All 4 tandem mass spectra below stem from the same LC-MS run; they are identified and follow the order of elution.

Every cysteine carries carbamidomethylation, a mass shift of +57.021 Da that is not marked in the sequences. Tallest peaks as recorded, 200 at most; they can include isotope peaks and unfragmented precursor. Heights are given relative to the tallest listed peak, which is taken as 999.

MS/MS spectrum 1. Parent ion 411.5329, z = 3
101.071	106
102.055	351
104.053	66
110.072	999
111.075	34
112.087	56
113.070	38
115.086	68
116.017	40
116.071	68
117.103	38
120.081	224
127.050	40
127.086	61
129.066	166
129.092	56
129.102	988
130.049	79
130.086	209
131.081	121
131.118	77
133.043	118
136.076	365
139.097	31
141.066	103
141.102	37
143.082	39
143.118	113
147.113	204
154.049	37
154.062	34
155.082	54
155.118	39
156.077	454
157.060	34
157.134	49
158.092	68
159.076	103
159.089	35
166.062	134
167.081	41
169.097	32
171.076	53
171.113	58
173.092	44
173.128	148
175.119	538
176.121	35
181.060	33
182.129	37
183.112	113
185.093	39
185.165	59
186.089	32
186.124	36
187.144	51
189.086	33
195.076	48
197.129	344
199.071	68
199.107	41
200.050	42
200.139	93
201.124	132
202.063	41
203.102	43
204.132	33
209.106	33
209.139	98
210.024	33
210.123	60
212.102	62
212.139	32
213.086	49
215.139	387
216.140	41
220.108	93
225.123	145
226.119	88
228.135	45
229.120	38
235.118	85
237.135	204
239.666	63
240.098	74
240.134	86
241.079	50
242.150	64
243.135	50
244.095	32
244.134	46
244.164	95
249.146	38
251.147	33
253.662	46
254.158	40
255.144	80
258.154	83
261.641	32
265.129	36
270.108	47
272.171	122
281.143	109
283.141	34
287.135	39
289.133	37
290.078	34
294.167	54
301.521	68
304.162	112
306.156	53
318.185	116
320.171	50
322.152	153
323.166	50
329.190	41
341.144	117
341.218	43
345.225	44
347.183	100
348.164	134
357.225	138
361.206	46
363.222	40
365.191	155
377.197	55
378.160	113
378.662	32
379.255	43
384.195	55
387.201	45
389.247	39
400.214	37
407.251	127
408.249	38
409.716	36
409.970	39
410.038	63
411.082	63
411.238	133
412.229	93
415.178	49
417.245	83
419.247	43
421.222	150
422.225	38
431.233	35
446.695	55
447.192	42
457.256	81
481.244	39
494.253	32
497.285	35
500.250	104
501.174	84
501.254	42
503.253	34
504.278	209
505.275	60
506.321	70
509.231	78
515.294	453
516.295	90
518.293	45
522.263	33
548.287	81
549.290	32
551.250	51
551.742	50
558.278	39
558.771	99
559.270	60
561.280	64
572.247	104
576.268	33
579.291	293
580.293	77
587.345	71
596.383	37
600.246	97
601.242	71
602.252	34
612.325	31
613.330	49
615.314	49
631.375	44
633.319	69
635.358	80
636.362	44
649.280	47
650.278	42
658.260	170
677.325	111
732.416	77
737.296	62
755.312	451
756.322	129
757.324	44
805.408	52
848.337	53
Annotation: 156.077 y1+, 255.144 y2+, 415.178 y3+, 601.242 y5+, 658.260 y6+, 755.312 y7+, 378.160 y7++, 446.695 y8++, 242.150 b2+, 341.218 b3+, 409.716 b8++, 237.135 y2-H2O+, 737.296 y7-H2O+, 551.250 y10-H2O++, 551.742 y10-NH3++, 225.123 b2-NH3+, 101.071 imm. Q, 102.055 imm. E, 110.072 imm. H, 133.043 imm. C(cam), 111.075 imm. H M+1, 378.662 y7++ M+1, 756.322 y7+ M+1, 757.324 y7+ M+2
Sequences that fit:
1. IQVHPGGECVH | firm
Precursor error: +0.1 ppm | Observed mass: 1231.577 Da | Specificity: one end was not made by the enzyme

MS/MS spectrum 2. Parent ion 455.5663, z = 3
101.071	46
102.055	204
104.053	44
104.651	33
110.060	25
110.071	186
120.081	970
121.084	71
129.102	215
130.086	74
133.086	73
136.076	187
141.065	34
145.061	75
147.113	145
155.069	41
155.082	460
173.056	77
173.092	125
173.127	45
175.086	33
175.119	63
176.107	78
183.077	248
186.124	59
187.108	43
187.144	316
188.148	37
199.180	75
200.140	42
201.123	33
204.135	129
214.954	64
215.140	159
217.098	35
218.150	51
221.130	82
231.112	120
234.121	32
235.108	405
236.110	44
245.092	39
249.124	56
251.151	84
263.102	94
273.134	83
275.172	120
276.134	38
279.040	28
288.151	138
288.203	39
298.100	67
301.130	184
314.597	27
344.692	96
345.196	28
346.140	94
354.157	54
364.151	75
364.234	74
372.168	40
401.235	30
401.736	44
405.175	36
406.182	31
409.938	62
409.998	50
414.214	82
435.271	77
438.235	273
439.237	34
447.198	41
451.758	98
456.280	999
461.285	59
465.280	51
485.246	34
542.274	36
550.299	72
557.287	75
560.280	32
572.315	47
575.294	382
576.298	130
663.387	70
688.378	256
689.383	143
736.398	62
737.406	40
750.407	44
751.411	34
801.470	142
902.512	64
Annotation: 147.113 y1+, 204.135 y2+, 275.172 y3+, 438.235 y4+, 575.294 y5+, 288.151 y5++, 688.378 y6+, 344.692 y6++, 801.470 y7+, 401.235 y7++, 902.512 y8+, 451.758 y8++, 129.102 y1-H2O+, 130.086 y1-NH3+, 186.124 y2-H2O+, 187.108 y2-NH3+, 183.077 b2-H2O+, 298.100 b3-H2O+, 102.055 a1+, 173.092 a2+, 187.144 int(TL-CO), 215.140 int(TL), 221.130 int(FT-CO), 231.112 int(FT-H2O), 235.108 int(YA), 249.124 int(FT), 251.151 int(IH), 263.102 int(DF), 273.134 int(HY-CO), 301.130 int(HY), 346.140 int(DFT-H2O), 364.151 int(DFT), 364.234 int(LIH), 372.168 int(HYA), 414.214 int(IHY), 465.280 int(TLIH), 110.071 imm. H, 120.081 imm. F, 136.076 imm. Y, 121.084 imm. F M+1, 188.148 int(TL-CO) M+1, 236.110 int(YA) M+1, 345.196 y6++ M+1, 439.237 y4+ M+1, 576.298 y5+ M+1, 689.383 y6+ M+1
Sequences that fit:
1. EADFTLIHYAGK | firm
Precursor error: -0.1 ppm | Observed mass: 1363.677 Da | Specificity: one end was not made by the enzyme

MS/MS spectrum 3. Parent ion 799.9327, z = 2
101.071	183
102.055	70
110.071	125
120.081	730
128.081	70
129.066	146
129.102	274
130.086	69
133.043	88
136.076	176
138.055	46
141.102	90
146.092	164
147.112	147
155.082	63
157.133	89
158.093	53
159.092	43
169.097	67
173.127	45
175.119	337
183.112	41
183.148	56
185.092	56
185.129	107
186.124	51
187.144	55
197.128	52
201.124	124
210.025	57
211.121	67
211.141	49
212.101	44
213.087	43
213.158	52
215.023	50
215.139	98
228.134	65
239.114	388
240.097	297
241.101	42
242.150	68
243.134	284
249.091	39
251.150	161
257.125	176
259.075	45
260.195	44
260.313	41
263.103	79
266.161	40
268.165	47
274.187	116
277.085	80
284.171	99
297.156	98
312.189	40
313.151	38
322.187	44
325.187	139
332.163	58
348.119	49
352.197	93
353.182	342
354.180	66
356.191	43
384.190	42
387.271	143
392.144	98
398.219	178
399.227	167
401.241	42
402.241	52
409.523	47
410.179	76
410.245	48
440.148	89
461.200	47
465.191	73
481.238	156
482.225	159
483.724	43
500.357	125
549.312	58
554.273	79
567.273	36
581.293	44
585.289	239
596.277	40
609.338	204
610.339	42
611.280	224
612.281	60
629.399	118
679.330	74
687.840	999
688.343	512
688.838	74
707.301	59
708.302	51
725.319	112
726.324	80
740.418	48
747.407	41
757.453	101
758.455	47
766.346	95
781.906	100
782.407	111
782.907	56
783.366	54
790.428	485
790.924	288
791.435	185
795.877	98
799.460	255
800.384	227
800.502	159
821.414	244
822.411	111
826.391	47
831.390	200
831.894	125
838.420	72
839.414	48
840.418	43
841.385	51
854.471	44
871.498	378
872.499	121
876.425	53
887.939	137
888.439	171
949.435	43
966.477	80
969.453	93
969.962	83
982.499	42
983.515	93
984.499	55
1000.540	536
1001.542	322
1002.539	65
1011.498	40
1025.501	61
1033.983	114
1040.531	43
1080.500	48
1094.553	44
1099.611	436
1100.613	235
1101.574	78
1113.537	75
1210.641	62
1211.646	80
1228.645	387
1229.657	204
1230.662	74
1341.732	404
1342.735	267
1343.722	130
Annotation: 175.119 y1+, 274.187 y2+, 387.271 y3+, 500.357 y4+, 629.399 y5+, 757.453 y6+, 871.498 y7+, 1000.540 y8+, 1099.611 y9+, 1228.645 y10+, 1341.732 y11+, 257.125 b2+, 969.453 b8+, 158.093 y1-NH3+, 740.418 y6-NH3+, 854.471 y7-NH3+, 983.515 y8-NH3+, 1210.641 y10-H2O+, 1211.646 y10-NH3+, 239.114 b2-H2O+, 240.097 b2-NH3+, 352.197 b3-H2O+, 353.182 b3-NH3+, 481.238 b4-H2O+, 482.225 b4-NH3+, 581.293 b5-NH3+, 1080.500 b9-H2O+, 101.071 a1+, 790.428 precursor-H2O++, 102.055 imm. E, 241.101 b2-NH3+ M+1, 758.455 y6+ M+1, 790.924 precursor-H2O++ M+1, 872.499 y7+ M+1, 1001.542 y8+ M+1, 1002.539 y8+ M+2, 1100.613 y9+ M+1, 1229.657 y10+ M+1, 1230.662 y10+ M+2, 1342.735 y11+ M+1
Sequences that fit:
1. QQLEVENQELLVR with an M+1 precursor | firm
Observed mass: 1597.851 Da (M+1 peak)

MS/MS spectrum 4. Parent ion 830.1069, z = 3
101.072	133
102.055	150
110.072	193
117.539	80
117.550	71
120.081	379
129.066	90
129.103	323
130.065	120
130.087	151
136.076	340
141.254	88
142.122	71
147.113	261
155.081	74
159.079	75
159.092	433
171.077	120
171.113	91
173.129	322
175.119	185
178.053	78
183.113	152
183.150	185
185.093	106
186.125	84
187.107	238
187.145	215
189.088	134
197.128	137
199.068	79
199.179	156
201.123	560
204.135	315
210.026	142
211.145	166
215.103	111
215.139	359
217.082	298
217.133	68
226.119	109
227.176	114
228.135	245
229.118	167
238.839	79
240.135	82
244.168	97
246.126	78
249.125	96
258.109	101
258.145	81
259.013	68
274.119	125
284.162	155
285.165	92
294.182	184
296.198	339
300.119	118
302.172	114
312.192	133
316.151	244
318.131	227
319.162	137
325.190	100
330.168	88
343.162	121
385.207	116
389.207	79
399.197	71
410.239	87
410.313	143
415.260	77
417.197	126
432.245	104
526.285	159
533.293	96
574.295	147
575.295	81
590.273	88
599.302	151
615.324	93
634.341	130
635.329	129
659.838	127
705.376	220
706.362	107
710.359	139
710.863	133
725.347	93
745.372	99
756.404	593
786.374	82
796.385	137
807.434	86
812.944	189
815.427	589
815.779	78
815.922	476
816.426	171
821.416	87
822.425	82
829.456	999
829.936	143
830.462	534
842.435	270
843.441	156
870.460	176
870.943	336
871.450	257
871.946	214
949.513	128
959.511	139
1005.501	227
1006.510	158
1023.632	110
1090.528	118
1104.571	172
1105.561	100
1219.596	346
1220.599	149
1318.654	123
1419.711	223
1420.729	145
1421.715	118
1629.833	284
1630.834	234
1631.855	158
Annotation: 147.113 y1+, 204.135 y2+, 319.162 y3+, 432.245 y4+, 533.293 y5+, 634.341 y6+, 705.376 y7+, 842.435 y8+, 1005.501 y9+, 1104.571 y10+, 1219.596 y11+, 1318.654 y12+, 659.838 y12++, 1419.711 y13+, 710.359 y13++, 1629.833 y15+, 815.427 y15++, 201.123 b2+, 415.260 b4+, 129.103 y1-H2O+, 130.087 y1-NH3+, 186.125 y2-H2O+, 187.107 y2-NH3+, 258.145 y5-H2O++, 870.460 y16-H2O++, 870.943 y16-NH3++, 183.113 b2-H2O+, 296.198 b3-H2O+, 173.129 a2+, 284.162 int(SLT-H2O), 294.182 int(PLT-H2O), 300.119 int(TTD-H2O), 302.172 int(SLT), 312.192 int(PLT), 316.151 int(TDV), 318.131 int(TTD), 330.168 int(TLD), 343.162 int(DVQ), 417.197 int(TTDV), 526.285 int(PLTVD), 101.072 imm. Q, 110.072 imm. H, 136.076 imm. Y, 710.863 y13++ M+1, 815.922 y15++ M+1, 816.426 y15++ M+2, 843.441 y8+ M+1, 871.450 y16-NH3++ M+1, 871.946 y16-NH3++ M+2, 1006.510 y9+ M+1, 1220.599 y11+ M+1, 1630.834 y15+ M+1
Sequences that fit:
1. ISLTTDVQPLTVDVYHATTLDGK with an M+1 precursor | firm
Observed mass: 2487.299 Da (M+1 peak)

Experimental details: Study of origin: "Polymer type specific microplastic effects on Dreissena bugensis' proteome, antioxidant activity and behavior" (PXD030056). Sample organism: Dreissena rostriformis bugensis. Experimental condition: material: digestive gland. Digestion: trypsin. Data acquired on Q Exactive HF-X.